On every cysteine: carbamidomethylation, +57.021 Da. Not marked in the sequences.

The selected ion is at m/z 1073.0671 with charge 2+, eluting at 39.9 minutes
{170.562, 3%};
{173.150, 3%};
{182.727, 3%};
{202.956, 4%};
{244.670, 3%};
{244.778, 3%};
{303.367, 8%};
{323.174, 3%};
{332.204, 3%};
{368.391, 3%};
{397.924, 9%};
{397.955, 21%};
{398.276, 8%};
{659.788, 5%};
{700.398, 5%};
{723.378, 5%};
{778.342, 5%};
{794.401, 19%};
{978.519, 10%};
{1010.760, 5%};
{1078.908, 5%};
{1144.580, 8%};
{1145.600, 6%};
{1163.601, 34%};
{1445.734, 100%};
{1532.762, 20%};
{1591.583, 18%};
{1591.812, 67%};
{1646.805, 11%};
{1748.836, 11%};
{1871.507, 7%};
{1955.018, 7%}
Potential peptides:
* KGVLTNSPGQGGAAISGTSLSSR, 0.90
Chemical formula: C88H153N29O33
Error: +0.5 ppm
Explained intensity: 52%
Protein: Histone H2A (G4VN61)
Position in protein: 120-142
Protein's organism: Schistosoma mansoni
Precursor neutral mass: 2144.120 Da
Labelled peaks:
794.40 → y8+
978.52 → y10+ +AI
1163.60 → y13+ +GGA
1445.73 → y16+ +PGQ
723.38 → y16++
1532.76 → y17+ +S
1646.81 → y18+ +N
398.28 → b4+
700.40 → b7+ +TNS
1145.60 → y13-H2O+

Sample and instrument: Taxonomy: Schistosoma mansoni. Sample details: material: esophageal fragment of adult worm; time: adult, 45 days after mouse infection. Enzyme used for proteolysis: trypsin. Run on Q Exactive HF.